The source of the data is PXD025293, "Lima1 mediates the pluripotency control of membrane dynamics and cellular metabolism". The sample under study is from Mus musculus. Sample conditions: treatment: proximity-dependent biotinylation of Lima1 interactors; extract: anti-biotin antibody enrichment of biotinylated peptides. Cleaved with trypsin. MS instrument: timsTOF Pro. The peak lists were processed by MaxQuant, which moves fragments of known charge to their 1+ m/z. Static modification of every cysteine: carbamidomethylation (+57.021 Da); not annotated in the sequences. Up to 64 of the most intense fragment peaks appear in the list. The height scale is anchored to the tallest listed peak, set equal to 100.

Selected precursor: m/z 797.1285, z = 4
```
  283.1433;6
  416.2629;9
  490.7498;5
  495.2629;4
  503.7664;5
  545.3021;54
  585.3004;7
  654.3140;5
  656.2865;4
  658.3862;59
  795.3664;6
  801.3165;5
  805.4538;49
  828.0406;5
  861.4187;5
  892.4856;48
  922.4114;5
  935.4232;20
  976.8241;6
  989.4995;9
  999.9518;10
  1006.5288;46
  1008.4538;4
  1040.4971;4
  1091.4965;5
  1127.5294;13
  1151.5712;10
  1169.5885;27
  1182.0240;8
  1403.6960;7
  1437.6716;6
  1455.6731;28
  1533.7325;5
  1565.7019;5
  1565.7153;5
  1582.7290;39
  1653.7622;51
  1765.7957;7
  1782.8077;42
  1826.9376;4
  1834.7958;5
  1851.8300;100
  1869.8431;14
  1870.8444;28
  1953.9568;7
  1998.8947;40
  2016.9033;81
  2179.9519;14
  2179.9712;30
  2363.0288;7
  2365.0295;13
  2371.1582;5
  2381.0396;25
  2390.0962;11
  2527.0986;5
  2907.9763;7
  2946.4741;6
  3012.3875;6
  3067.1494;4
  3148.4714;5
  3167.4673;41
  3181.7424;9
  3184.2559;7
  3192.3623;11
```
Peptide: GNKPDFHLAM[Oxidation]PTEQAESFYNSFLEQLR 99%
Formula: C142H209N37O45S | Intensity explained: 77% | Species: Mus musculus | Precursor neutral mass: 3184.485 Da | Residues the ladder does not order: G1-A9, P11-Q14, Q25-R27
Annotated peaks: 416.26 (y3) | 490.75 (b9^2+) | 503.77 (y8^2+) | 545.30 (y4) | 585.30 (y9^2+) | 654.31 (b12-H2O^2+) | 656.29 (int. PTEQAE) | 658.39 (y5) | 805.45 (y6) | 892.49 (y7) | 935.42 (b17^2+) | 989.50 (y8-NH3) | 999.95 (b18-H2O^2+) | 1006.53 (y8) | 1127.53 (b10) | 1151.57 (y9-H2O) | 1169.59 (y9) | 1182.02 (b21-H2O^2+) | 1403.70 (y11) | 1565.70 (b14-NH3) | 1582.73 (b14) | 1653.76 (b15) | 1765.80 (b16-NH3) | 1782.81 (b16) | 1851.83 (b17-H2O) | 1869.84 (b17) | 1870.84 (b17 iso1) | 1998.89 (b18-H2O) | 2016.90 (b18) | 2179.97 (b19) | 2363.03 (b21-H2O) | 2381.04 (b21)